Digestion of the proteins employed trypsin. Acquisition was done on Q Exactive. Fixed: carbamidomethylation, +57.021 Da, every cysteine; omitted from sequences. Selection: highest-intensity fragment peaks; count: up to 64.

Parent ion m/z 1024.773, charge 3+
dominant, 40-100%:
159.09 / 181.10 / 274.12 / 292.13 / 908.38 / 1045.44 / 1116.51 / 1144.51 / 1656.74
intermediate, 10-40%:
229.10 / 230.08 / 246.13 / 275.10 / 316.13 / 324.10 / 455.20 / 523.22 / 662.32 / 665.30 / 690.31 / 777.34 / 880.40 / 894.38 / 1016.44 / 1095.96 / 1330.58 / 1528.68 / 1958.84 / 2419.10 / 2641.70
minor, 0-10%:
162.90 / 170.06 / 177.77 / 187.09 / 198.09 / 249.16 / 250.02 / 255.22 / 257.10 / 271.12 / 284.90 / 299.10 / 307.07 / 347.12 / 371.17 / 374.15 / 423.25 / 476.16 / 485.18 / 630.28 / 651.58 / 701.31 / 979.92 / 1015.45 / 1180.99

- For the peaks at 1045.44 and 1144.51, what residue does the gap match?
  The gap amounts to 99.07; the matching residue is valine (V) at residue mass 99.07.

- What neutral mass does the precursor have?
  First m/z − 1.00728, then × 3: 3071.297 Da.

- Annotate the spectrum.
  292.13 y2
455.20 y3
690.31 b5
777.34 b6
908.38 b7
1045.44 b8
523.22 b8++
1144.51 b9
665.30 b11++
1528.68 b14
1656.74 b15
894.38 b16++
1958.84 b18
979.92 b18++
1015.45 b19++
274.12 y2-H2O
271.12 b2-NH3
1116.51 a9
316.13 WE internal
324.10 YC internal
347.12 CW internal
374.15 MGNA internal
476.16 CWE internal
159.09 immonium W

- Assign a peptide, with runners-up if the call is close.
  MRECISMHVGQAGAQMGNACWELYCL, 0.99